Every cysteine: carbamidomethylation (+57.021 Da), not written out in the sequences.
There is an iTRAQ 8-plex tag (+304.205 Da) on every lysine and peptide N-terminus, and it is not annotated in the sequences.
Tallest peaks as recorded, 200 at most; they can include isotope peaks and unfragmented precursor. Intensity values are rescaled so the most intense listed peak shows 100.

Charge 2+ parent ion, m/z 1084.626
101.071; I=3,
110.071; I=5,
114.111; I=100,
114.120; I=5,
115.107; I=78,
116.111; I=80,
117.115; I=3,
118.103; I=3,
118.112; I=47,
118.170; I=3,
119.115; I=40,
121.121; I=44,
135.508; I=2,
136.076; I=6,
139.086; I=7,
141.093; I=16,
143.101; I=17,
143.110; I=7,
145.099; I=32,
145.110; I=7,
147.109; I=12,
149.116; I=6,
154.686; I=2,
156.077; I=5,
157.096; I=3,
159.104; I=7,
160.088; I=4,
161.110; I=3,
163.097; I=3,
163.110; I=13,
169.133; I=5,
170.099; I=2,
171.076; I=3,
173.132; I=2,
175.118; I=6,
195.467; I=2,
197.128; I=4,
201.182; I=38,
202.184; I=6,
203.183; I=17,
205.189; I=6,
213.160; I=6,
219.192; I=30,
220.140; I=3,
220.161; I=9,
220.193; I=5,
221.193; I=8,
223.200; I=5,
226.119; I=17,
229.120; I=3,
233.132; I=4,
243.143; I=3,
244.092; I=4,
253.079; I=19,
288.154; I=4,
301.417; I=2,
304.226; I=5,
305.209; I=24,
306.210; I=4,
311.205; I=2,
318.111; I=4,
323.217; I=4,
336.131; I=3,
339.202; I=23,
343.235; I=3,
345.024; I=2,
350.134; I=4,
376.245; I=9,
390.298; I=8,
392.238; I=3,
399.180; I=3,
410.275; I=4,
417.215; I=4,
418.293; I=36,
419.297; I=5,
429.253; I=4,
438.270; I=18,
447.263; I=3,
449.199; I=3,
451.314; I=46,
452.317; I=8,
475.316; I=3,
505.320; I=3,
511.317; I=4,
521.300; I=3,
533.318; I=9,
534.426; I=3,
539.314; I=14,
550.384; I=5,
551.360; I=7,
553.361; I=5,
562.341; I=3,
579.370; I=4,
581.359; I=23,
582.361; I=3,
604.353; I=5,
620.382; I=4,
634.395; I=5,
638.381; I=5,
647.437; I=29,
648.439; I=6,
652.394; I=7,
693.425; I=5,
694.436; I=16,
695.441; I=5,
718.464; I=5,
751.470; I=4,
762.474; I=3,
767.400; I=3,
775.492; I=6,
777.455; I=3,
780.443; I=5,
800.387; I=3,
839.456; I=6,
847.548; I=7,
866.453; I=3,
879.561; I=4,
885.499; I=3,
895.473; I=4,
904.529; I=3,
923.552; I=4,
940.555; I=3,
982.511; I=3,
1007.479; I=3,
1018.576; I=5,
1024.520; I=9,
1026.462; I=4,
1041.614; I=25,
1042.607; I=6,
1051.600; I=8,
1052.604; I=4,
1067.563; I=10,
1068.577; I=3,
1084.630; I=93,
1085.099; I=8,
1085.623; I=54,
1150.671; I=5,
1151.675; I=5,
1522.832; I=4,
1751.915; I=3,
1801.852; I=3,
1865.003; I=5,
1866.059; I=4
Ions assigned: y(1) +K = 451.314, y(2) +V = 550.384, y(3) +P = 647.437, y(4) +A = 718.464, y(5) +G = 775.492, y(6) +E = 904.529, y(7) +N = 1018.576, b(1) +I = 418.293, b(2) +Y = 581.359, b(3) +L = 694.436, b(5) +TQ = 923.552, b(6) +Q = 1051.600, b(7) +V = 1150.671, a(1) = 390.298, a(2) = 553.361, internal GAP = 226.119, Imm-Q = 101.071, Imm-Y = 136.076, intact tag = 305.209, tag reporter = 114.111, tag reporter = 114.120, tag reporter = 115.107, tag reporter = 116.111, tag reporter = 117.115, tag reporter = 118.103, tag reporter = 118.112, tag reporter = 119.115, tag reporter = 121.121, intact tag 13C = 306.210, b(1) 13C = 419.297, y(1) 13C = 452.317, b(2) 13C = 582.361, y(3) 13C = 648.439, b(3) 13C = 695.441, b(6) 13C = 1052.604, b(7) 13C = 1151.675
Assignment: IYLTQQVNEGAPVK
Chance of being right: 99%
Theoretical neutral mass: 2167.2462 Da
Bonds covered: 12 of 13
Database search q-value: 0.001
Source protein: Putative hfb2 protein (C7M84_016463, A0A3R7PAX5)
Residues: 315-328
Order not shown by the fragments: T4-Q5

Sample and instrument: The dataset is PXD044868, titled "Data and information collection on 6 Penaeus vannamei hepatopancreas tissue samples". Material from Penaeus vannamei was analysed. Conditions of this sample: material: hepatopancreas; treatment: white spot syndrome virus infection; time: 12 h post infection. Enzyme used for proteolysis: trypsin. The experiment used Q Exactive HF as its mass spectrometer.